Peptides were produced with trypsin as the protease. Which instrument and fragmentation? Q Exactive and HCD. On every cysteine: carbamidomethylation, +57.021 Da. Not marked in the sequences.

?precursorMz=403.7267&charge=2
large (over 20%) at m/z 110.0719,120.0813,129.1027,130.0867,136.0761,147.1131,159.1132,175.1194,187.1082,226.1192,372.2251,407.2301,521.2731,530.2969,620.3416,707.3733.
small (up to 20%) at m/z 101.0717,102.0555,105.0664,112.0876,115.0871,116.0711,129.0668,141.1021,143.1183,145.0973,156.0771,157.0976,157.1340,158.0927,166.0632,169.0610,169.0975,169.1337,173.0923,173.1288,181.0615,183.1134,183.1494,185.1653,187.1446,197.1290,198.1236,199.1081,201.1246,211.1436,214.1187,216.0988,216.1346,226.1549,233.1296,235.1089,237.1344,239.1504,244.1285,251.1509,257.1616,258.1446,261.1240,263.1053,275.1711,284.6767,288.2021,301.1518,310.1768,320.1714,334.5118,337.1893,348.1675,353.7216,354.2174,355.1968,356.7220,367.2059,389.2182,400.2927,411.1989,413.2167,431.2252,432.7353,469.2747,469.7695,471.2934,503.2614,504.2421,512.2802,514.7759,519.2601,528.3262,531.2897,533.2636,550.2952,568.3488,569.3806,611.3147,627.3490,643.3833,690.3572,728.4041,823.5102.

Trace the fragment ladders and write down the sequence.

The precursor ion at m/z 403.7267 carries charge 2+, so its neutral mass is 805.439 Da.

The y ions, taken from the C-terminus, build up from water plus a proton (19.018):
y1 147.1131: +128.0953 = K
y2 310.1768: +163.0637 = Y
y3 407.2301: +97.0533 = P
y4 521.2731: +114.0430 = N
y5 620.3416: +99.0685 = V
y6 707.3733: +87.0317 = S
From the last y ion to the whole peptide (MH+): 99.07 = V

Peptide matched to the spectrum: VSVNPYK, computed mass 805.433 Da.

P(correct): 0.99
Peak identities: y1 at 147.1131, y2 at 310.1768, y3 at 407.2301, y4 at 521.2731, y5 at 620.3416, y6 at 707.3733, b2 at 187.1082, y1-H2O at 129.1027, y1-NH3 at 130.0867, y3-H2O at 389.2182, y4-H2O at 503.2614, y4-NH3 at 504.2421, b2-H2O at 169.0975, a2 at 159.1132, SVN internal at 301.1518, immonium Y at 136.0761